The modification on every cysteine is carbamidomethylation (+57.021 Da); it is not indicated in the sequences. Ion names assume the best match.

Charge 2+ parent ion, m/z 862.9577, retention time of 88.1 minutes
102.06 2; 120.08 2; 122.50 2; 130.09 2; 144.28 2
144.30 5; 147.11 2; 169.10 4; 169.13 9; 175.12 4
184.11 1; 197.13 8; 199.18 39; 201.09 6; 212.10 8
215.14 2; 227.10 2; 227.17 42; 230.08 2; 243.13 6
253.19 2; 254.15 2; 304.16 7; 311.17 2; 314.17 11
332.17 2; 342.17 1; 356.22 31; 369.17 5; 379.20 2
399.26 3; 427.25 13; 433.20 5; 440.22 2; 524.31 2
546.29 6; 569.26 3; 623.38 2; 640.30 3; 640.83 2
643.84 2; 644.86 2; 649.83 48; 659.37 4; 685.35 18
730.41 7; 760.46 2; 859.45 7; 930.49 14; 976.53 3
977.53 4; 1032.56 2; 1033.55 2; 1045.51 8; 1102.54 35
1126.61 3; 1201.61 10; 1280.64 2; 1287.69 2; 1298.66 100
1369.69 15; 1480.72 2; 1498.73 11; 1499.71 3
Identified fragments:
y1: 175.12
y2: 304.16
y3: 433.20
y4: 546.29
y5: 659.37
y6: 730.41
y7: 859.45
y8: 930.49
y9: 1045.51
y10: 1102.54
y11: 1201.61
y12: 1298.66
y12^2: 649.83
y13: 1369.69
y13^2: 685.35
y14: 1498.73
b2: 227.17
b3: 356.22
b4: 427.25
b5: 524.31
b6: 623.38
y12-H2O: 1280.64
y12-H2O^2: 640.83
y14-H2O: 1480.72
a2: 199.18
a4: 399.26
internal-AP: 169.10
internal-PV-CO: 169.13
internal-PV: 197.13
internal-EA: 201.09
internal-LE-CO: 215.14
internal-LE: 243.13
internal-PVG: 254.15
internal-LEA: 314.17
internal-PVGD: 369.17
internal-PVGDA: 440.22
E immonium: 102.06
Proposed sequence: LLEAPVGDAEALLEER
Reliability: secure
Mods: none | Formula: C75H125N19O27 | Theoretical neutral mass: 1723.8992 Da | Precursor error: +0.9 ppm | Matched intensity: 88% | Backbone bonds with an ion: 14 of 15 | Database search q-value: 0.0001 | Taxon: Marchantia polymorpha | Observed mass: 1723.901 Da

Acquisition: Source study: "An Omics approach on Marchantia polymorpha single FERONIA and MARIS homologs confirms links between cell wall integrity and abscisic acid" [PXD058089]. Sampled organism(s): Marchantia polymorpha. Sample details: run type: fraction series; material: thallus with rhizoids; pooled conditions: Tak-1, Tak-2, Mpfer-1, Mpmri-1; extract: strong cation exchange fractionation; fraction: SCX fraction 6. Protein cleavage by trypsin. Spectra were recorded on Q Exactive Plus using HCD fragmentation.